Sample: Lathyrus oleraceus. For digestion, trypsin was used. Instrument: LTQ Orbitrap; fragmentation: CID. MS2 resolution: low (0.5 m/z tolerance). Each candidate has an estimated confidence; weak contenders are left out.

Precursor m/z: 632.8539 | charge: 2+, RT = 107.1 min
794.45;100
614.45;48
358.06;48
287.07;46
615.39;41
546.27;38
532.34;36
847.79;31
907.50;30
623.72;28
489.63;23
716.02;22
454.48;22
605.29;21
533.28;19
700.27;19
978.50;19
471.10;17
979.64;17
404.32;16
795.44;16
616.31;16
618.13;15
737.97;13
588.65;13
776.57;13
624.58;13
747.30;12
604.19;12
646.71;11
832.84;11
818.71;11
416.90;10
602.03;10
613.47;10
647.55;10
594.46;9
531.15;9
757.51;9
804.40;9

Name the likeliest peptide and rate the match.
(ac)-MLAIFDKSVAK, probability 99%

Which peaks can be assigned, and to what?
287.07 -> b2, 358.06 -> b3, 404.32 -> y4, 454.48 -> y8^2, 471.10 -> b4, 532.34 -> y5, 546.27 -> y10^2, 618.13 -> b5, 623.72 -> parent-H2O^2, 794.45 -> y7, 795.44 -> y7+i, 907.50 -> y8, 978.50 -> y9

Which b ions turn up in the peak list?
b2, b3, b4 and b5.

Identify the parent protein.
DUF3700 domain-containing protein (KIW84_065526, A0A9D5AAI0, Pisum sativum), residues 1 to 11.